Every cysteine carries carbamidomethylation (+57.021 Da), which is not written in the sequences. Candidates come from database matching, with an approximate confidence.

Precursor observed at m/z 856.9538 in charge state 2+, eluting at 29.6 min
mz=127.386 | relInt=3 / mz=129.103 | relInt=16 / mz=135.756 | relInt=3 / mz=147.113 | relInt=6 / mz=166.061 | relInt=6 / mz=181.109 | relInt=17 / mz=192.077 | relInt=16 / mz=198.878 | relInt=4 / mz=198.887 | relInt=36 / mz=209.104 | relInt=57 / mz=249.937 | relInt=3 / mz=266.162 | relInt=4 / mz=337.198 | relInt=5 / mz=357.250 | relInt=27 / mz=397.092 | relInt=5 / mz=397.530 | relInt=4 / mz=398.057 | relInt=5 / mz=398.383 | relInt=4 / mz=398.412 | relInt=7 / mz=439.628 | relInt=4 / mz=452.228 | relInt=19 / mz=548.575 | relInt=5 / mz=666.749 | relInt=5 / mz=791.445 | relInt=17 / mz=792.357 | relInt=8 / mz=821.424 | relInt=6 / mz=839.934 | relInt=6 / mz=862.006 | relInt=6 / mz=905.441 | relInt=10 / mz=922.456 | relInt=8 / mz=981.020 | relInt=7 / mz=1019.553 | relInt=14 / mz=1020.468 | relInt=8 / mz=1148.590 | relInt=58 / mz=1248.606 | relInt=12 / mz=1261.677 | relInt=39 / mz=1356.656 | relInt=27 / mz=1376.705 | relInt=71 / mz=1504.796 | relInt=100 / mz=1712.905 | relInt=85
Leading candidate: AHKDIEEVYRDPIK 99%
Modified residues: none
Monoisotopic mass: 1711.8893 Da
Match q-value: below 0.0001
Protein: Alpha-1,4 glucan phosphorylase (glgP, A0A0B7H314)
Precursor neutral mass: 1711.893 Da
Labelled peaks: 1504.80 [y12] | 1712.91 [parent] | 1376.71 [y11] | 1148.59 [y9] | 209.10 [b2] | 1261.68 [y10] | 1356.66 [b11] | 357.25 [y3] | 452.23 [b4] | 181.11 [a2] | 791.45 [y6] | 129.10 [y1-H2O] | 1019.55 [y8] | 905.44 [b8-NH3] | 922.46 [b8] | 821.42 [y13++] | 147.11 [y1] | 337.20 [b3] | 266.16 [internal-HK]

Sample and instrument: Sample conditions: organism: Treponema phagedenis; material: cell pellet. Enzyme used for proteolysis: trypsin. Mass spectrometer: Q Exactive.